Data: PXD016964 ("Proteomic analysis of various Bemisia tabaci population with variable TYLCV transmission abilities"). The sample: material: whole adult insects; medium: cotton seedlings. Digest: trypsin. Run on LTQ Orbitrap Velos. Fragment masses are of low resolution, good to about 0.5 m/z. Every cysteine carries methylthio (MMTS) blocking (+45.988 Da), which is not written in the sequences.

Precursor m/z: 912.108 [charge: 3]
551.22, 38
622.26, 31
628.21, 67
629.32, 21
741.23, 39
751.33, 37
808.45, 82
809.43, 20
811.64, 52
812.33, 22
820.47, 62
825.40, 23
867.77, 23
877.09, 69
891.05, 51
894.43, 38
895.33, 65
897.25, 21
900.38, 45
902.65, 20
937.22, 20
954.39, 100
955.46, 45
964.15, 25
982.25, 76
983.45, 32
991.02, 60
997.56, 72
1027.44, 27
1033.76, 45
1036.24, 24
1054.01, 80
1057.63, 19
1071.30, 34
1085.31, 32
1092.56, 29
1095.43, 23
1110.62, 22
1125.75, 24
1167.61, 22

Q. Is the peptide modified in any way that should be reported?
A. Yes, it is modified: acetylation on the N-terminus.

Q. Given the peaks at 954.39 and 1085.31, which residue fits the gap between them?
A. The spacing of 130.92 matches methionine (M), whose residue mass is 131.04.

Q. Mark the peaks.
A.
m/z 551.22: y4
m/z 622.26: y5 +A
m/z 751.33: y6 +E
m/z 808.45: y7 +G
m/z 895.33: y8 +S
m/z 982.25: y9 +S
m/z 1095.43: y10 +L
m/z 825.40: y16++
m/z 891.05: y17++ +M
m/z 997.56: y19++ +NV
m/z 1054.01: y20++ +L
m/z 1110.62: y21++ +L
m/z 1167.61: y22++ +N
m/z 628.21: b6
m/z 741.23: b7 +L
m/z 954.39: b9 +NV
m/z 1085.31: b10 +M
m/z 820.47: b16++
m/z 877.09: b17++ +L
m/z 964.15: b19++ +SS
m/z 1092.56: b22++ +GEA
m/z 629.32: b6 isotope
m/z 809.43: y7 isotope
m/z 955.46: b9 isotope

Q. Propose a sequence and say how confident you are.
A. (ac)-GEATNLLNVMNGALQALSSGEADFNR
Assignment confidence: 0.99

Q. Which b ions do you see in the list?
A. b6, b7, b9, b10, b16, b17, b19 and b22.

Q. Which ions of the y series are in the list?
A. y4, y5, y6, y7, y8, y9, y10, y16, y17, y19, y20, y21 and y22.

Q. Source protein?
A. Calpain-A (BEMITA_LOCUS779, A0A9N9ZZS3), residues 2 to 27.

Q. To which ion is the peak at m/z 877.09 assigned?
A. m/z 877.09 = b17++; the first 17 residues (GEATNLLNVMNGALQAL), charge 2+.